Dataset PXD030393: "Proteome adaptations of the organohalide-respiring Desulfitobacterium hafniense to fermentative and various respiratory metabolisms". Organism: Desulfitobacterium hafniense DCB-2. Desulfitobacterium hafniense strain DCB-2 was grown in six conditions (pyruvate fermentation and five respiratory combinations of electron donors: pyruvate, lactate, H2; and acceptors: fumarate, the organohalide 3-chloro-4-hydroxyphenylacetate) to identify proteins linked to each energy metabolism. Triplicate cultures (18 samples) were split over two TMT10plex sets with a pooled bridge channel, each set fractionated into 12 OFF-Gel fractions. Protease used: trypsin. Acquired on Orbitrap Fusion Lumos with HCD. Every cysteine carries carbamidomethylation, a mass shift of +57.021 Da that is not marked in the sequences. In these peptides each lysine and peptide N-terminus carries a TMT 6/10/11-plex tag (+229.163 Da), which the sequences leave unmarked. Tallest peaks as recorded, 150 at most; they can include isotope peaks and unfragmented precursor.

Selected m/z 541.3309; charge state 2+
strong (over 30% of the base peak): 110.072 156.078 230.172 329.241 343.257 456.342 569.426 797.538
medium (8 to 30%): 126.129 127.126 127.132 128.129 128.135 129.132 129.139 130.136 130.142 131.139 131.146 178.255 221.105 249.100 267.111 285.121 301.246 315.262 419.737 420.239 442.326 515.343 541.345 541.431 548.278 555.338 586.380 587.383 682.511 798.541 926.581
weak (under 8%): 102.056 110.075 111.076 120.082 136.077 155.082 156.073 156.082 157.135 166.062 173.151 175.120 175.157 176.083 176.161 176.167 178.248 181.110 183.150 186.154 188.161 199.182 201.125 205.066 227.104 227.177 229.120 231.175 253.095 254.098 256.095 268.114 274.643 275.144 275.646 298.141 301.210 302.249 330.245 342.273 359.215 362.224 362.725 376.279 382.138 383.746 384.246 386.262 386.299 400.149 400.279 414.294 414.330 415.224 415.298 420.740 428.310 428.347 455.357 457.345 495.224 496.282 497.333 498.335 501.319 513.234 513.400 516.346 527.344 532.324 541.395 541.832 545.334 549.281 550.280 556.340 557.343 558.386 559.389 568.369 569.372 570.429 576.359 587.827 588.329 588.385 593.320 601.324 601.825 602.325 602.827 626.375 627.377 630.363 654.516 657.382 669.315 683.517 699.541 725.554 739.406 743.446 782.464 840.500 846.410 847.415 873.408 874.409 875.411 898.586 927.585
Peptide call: LLLLDEH
P(correct): 50%
Could also be: ILLLDEH (50%)
The I/L forms fit the peaks equally well.
Labelled peaks, taking the likeliest candidate:
- 156.078: y(1)
- 285.121: y(2)
- 400.149: y(3)
- 513.234: y(4)
- 739.406: y(6)
- 343.257: b(1)
- 456.342: b(2)
- 569.426: b(3)
- 682.511: b(4)
- 797.538: b(5)
- 926.581: b(6)
- 267.111: y(2)-18
- 382.138: y(3)-18
- 495.224: y(4)-18
- 315.262: a(1)
- 428.347: a(2)
- 654.516: a(4)
- 898.586: a(6)
- 532.324: precursor-18(2+)
- 199.182: int LL-28
- 201.125: int LD-28
- 227.177: int LL
- 229.120: int LD
- 102.056: immonium E
- 110.072: immonium H
- 230.172: whole tag
- 126.129: reporter
- 127.126: reporter
- 127.132: reporter
- 128.129: reporter
- 128.135: reporter
- 129.132: reporter
- 129.139: reporter
- 130.136: reporter
- 130.142: reporter
- 131.139: reporter
- 131.146: reporter
- 111.076: immonium H+i
- 231.175: whole tag+i
- 268.114: y(2)-18+i
- 457.345: b(2)+i
- 570.429: b(3)+i
- 683.517: b(4)+i
- 798.541: b(5)+i
- 927.585: b(6)+i